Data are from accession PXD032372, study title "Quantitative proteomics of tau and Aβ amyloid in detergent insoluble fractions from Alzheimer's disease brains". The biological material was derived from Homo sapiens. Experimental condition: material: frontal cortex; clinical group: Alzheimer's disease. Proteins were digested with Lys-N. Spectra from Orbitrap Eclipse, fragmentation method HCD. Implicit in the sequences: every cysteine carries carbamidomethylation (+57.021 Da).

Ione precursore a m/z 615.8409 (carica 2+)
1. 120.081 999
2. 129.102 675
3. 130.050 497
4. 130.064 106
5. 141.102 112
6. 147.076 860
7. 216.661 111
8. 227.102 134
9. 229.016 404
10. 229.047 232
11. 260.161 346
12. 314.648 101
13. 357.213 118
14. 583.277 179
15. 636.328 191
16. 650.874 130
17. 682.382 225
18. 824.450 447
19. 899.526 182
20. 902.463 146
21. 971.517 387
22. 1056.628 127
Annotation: 120.081 Imm-F; 130.050 y1-NH3; 147.076 y1; 227.102 internal PE; 260.161 y2; 357.213 b3; 682.382 b6; 824.450 b8; 971.517 b9
Rank 1: KIDPEVAAFLQ 99%
Formula: C57H91N13O17 | Theoretical neutral mass: 1229.6656 Da | Mass error: +1.3 ppm | Bonds covered: 5 of 10 | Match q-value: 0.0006 | Protein: Phosphomannomutase 1 (PMM1, Q92871) | Position in protein: 30-40 | Residues whose order the peaks leave open: K1-D3, P4-V6